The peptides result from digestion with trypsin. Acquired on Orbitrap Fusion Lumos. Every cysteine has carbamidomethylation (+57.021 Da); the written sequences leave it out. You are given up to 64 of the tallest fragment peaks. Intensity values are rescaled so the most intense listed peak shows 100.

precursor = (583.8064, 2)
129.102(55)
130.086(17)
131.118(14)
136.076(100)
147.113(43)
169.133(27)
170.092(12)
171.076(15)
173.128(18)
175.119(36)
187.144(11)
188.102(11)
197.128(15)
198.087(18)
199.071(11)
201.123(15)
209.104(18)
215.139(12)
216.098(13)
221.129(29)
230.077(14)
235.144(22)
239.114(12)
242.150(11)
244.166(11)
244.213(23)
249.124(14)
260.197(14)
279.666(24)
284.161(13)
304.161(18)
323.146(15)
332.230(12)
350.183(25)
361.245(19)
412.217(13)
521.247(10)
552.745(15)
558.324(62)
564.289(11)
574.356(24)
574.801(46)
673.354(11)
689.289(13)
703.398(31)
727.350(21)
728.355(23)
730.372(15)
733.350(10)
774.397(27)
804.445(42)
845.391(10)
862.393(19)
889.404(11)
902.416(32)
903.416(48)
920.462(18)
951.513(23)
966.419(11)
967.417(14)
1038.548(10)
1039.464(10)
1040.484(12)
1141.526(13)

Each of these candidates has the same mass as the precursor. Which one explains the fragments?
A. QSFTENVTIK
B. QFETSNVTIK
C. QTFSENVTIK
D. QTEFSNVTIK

Candidate A: QSFTENVTIK. Matched ions (b and y): 9 for A, 5 for B, 6 for C and 5 for D.

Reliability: 0.99
Annotation: y1-18 at 129.10; p-18^2+ at 574.80; y1 at 147.11; y7 at 804.45; y6 at 703.40; y5 at 574.36; y8 at 951.51; y3 at 361.25; b2-18 at 198.09; y1-17 at 130.09; y2 at 260.20; b2 at 216.10; b6-18 at 689.29; b8-18 at 889.40; a2 at 188.10; b2-17 at 199.07; y9 at 1038.55